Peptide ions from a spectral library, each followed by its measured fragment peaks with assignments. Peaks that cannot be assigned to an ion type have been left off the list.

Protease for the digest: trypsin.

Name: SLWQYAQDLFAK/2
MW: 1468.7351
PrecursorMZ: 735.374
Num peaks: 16
120.081 531 immonium F
129.102 583 y_1-18
136.075 825 immonium Y
147.113 335 y_1
159.092 999 immonium W
173.129 486 a_2
201.123 250 b_2
218.152 90 y_2
365.219 122 y_3
478.257 191 y_8^2
549.250 92 int. WQYA
661.299 480 b_5-17
721.379 111 y_6
792.420 284 y_7
955.491 724 y_8
1066.527 286 y_9-17
Confidence: 99%

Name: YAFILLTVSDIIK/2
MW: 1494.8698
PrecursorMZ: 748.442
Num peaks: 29
120.081 558 immonium F
130.084 22 y_1-17
136.075 236 immonium Y
147.112 89 y_1
199.181 46 int. IL-28
201.124 25 int. TV
207.113 235 a_2
219.114 33 int. AF
227.176 57 int. IL
233.165 226 int. FI-28
235.108 488 b_2
261.160 136 int. FI
316.151 28 int. SDI
332.197 106 int. AFI
382.176 587 b_3
403.181 49 int. TVSD
445.280 87 int. AFIL
467.265 146 a_4
495.260 200 b_4
575.340 199 y_5
580.350 61 a_5
608.344 87 b_5
674.408 199 y_6
775.455 707 y_7
870.524 48 y_8-18
888.540 839 y_8
1001.625 999 y_9
1114.705 314 y_10
1261.776 180 y_11
Confidence: 99%

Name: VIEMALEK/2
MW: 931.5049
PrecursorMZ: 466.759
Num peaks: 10
129.102 999 y_1-18
213.160 80 b_2
258.146 49 y_2-18
276.156 61 y_2
389.241 58 y_3
460.278 61 y_4
591.318 94 y_5
702.351 85 y_6-18
720.359 410 y_6
833.444 138 y_7
Confidence: 99%

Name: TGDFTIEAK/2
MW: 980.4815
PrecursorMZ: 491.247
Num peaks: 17
120.081 457 immonium F
131.081 498 a_2
147.111 551 y_1
218.151 481 y_2
256.094 81 b_3-18
274.104 524 b_3
314.170 39 int. IEA
329.182 321 y_3-18
421.173 89 b_4
460.280 272 y_4
477.236 54 int. DFTI
504.212 58 b_5-18
561.325 520 y_5
708.394 572 y_6
823.419 603 y_7
862.432 107 y_8-18
880.442 999 y_8
Confidence: 99%

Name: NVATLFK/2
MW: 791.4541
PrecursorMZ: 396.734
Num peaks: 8
120.080 999 immonium F
147.113 829 y_1
285.156 147 b_3
294.179 645 y_2
368.193 197 b_4-18
407.266 103 y_3
508.322 132 y_4
579.348 228 y_5
Confidence: 98%

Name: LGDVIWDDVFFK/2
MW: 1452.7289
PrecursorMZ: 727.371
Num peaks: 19
120.080 207 immonium F
147.113 168 y_1
159.091 125 immonium W
171.113 91 b_2
286.140 964 b_3
294.181 143 y_2
330.130 72 int. DDV
357.214 567 a_4
385.208 270 b_4
417.141 112 int. WDD
441.250 328 y_3
477.200 58 int. DDVF
516.212 82 int. WDDV
530.228 56 int. IWDD
770.367 299 y_6
956.450 999 y_7
1069.532 583 y_8
1168.599 76 y_9
1340.647 127 y_11
Confidence: 99%